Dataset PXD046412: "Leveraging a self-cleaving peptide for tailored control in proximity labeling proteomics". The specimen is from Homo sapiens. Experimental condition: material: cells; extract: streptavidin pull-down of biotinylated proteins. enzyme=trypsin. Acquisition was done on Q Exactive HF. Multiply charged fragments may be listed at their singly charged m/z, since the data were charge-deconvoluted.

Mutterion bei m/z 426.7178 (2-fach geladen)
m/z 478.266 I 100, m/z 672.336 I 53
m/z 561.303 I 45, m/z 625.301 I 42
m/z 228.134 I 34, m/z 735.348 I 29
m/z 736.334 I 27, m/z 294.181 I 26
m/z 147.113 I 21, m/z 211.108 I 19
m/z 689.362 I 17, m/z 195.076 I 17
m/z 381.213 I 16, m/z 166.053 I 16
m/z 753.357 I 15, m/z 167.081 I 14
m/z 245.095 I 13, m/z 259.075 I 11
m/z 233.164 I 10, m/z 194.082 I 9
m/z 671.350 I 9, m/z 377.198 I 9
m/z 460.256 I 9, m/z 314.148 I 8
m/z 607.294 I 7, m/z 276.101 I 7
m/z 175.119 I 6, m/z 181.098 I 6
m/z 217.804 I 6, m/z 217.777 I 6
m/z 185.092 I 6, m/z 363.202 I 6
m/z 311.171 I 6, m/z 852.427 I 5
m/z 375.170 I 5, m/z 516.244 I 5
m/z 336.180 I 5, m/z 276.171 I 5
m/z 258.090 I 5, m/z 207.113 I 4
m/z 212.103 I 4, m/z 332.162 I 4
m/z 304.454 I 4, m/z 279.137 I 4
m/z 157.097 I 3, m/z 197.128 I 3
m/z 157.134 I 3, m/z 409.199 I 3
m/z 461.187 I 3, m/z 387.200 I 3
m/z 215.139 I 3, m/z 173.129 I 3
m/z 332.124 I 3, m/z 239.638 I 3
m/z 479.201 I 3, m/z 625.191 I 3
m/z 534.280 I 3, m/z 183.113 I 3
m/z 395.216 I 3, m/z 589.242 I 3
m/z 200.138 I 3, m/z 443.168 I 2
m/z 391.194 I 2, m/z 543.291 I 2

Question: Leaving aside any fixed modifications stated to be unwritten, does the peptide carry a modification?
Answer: Yes, it carries oxidation on M3.

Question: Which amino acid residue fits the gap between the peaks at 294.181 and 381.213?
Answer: Gap of 87.032 observed, consistent with residue mass 87.032 for serine (S).

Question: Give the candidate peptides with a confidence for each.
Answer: VQM(ox)PSFK [almost certain]

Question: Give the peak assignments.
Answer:
147.113 y1
294.181 y2
381.213 y3
478.266 y4
239.638 y4(2+)
625.301 y5
753.357 y6
228.134 b2
375.170 b3
276.171 y2-H2O
363.202 y3-H2O
460.256 y4-H2O
561.303 y5-CH4SO
607.294 y5-H2O
689.362 y6-CH4SO
735.348 y6-H2O
736.334 y6-NH3
211.108 b2-NH3
311.171 b3-CH4SO
200.138 a2
852.427 p
157.097 int. PS-CO
167.081 int. PS-H2O
185.092 int. PS
245.095 int. M(ox)P
276.101 int. QM(ox)
314.148 int. PSF-H2O
332.162 int. PSF

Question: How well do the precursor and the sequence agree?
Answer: The mass error is -0.1 ppm, as the calculated m/z is 426.7178.

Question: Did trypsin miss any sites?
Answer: Missed cleavages: none.

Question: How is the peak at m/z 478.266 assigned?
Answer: m/z 478.266 corresponds to y4, i.e. the last 4 residues (PSFK), charge 1+.